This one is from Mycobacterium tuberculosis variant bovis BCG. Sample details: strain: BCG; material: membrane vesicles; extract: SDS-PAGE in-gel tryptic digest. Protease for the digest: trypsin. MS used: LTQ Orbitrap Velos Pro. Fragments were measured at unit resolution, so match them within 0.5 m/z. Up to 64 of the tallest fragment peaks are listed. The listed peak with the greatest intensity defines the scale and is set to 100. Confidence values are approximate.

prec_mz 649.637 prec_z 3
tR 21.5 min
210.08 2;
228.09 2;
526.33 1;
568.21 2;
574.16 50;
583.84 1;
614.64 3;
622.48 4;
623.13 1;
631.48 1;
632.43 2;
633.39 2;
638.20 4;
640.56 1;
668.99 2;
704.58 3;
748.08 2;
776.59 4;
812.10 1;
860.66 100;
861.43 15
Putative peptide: QVPAGSAGIDM[Oxidation]DDDERVR, probability 0.99
Molecular formula: C77H127N25O32S
Calculated mass: 1945.8800 Da
Matched intensity: 79%
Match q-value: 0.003
Protein: DoxX family protein (DSJ38_21440, A0AB73YLC8)
Organism: Mycobacterium tuberculosis
Order not fixed by the main ion series: Q1-V2, P3-A4, G5-S6, G8-R18
Ion assignments:
668.99 y11 2+
704.58 y12 2+
776.59 y14 2+
860.66 y16 2+
574.16 y16 3+
210.08 b2-H2O